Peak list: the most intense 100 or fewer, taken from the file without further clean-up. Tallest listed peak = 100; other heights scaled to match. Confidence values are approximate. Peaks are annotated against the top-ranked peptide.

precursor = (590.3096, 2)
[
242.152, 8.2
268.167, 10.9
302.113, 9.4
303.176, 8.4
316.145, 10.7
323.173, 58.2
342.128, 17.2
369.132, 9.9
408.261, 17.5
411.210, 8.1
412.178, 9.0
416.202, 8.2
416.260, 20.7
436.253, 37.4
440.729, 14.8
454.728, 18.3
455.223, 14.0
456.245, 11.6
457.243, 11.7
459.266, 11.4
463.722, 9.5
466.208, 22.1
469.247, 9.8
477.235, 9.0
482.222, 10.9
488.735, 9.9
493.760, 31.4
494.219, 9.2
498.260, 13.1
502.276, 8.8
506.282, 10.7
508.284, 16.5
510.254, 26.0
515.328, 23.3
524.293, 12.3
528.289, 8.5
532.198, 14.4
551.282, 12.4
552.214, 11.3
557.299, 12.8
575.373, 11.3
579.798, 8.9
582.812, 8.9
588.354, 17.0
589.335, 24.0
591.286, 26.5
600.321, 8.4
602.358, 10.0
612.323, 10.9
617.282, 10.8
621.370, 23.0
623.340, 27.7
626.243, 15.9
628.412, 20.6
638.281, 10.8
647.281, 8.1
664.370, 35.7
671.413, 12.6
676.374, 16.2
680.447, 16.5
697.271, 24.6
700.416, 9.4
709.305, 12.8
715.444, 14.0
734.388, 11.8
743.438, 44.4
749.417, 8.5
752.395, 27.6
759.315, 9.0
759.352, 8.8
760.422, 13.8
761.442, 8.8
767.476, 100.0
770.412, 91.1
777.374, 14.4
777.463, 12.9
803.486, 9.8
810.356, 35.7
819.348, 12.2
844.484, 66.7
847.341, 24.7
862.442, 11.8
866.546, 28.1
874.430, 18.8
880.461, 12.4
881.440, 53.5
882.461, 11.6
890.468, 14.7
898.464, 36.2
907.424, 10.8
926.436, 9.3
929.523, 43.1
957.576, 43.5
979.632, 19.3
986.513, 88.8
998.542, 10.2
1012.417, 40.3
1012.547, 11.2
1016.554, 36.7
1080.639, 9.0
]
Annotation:
y(2): 303.176
y(3): 416.260
y(4): 515.328
y(5): 628.412
y(6): 743.438
y(7): 929.523
y(8): 1016.554
y(8)-H2O: 998.542
b(5)-H2O: 647.281
Candidates, best first:
  YSWDIVIQR - uncertain, 45%
  YSWDLVIQR - uncertain, 45%

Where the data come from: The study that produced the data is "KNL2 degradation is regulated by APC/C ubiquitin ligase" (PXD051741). organism=Arabidopsis thaliana. Sample conditions: extract: IgG bead affinity purification, in-gel tryptic digest. The sample was digested using trypsin. These spectra were measured on maXis.